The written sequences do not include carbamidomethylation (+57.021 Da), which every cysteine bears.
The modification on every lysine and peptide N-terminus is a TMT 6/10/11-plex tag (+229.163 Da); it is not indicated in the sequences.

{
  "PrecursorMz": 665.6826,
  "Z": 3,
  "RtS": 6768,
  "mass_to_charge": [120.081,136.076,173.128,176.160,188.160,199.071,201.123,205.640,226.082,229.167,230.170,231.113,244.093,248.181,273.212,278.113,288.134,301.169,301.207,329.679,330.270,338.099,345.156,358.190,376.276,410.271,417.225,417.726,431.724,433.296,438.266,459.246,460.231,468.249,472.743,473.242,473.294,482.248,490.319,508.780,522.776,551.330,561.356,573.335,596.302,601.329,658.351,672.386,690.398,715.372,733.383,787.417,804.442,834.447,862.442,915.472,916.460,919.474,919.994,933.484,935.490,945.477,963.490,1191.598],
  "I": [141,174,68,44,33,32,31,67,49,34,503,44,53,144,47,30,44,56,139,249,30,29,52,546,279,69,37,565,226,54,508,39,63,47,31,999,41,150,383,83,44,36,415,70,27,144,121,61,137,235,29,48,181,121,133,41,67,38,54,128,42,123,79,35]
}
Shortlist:
1. AHYGGFTVQ[+0.9840]NEANK (very strong, 99%)
Chemical formula: C83[13C]8H137N21[15N]2O27
Precursor mass error: -0.2 ppm
Explained intensity: 81%
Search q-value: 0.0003
Source protein: Fibrinogen beta chain (FGB, P02675)
Protein positions: 354-367
Order taken from the database: none
Explained peaks: 376.276 y1, 490.319 y2, 561.356 y3, 690.398 y4, 804.442 y5, 933.484 y6, 301.207 b1, 438.266 b2, 601.329 b3, 301.169 b3++, 658.351 b4, 329.679 b4++, 715.372 b5, 358.190 b5++, 862.442 b6, 431.724 b6++, 963.490 b7, 482.248 b7++, 1191.598 b9, 596.302 b9++, 473.294 y2-NH3, 672.386 y4-H2O, 787.417 y5-NH3, 915.472 y6-H2O, 916.460 y6-NH3, 945.477 b7-H2O, 473.242 b7-H2O++, 522.776 b8-H2O++, 273.212 a1, 410.271 a2, 573.335 a3, 834.447 a6, 935.490 a7, 173.128 internal-TV-CO, 201.123 internal-TV, 244.093 internal-Q[+0.9840]N, 278.113 internal-YGG, 120.081 F immonium, 136.076 Y immonium, 230.170 cleaved tag

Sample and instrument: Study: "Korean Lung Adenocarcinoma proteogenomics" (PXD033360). The sample was obtained from Homo sapiens. The sample: material: lung tissue; clinical group: never-smoker lung adenocarcinoma without EGFR or ALK alteration; extract: tryptic peptides, high-pH reversed-phase fraction, global proteome; fraction: 12. Digestion enzyme: trypsin. Which instrument and fragmentation? Q Exactive and HCD.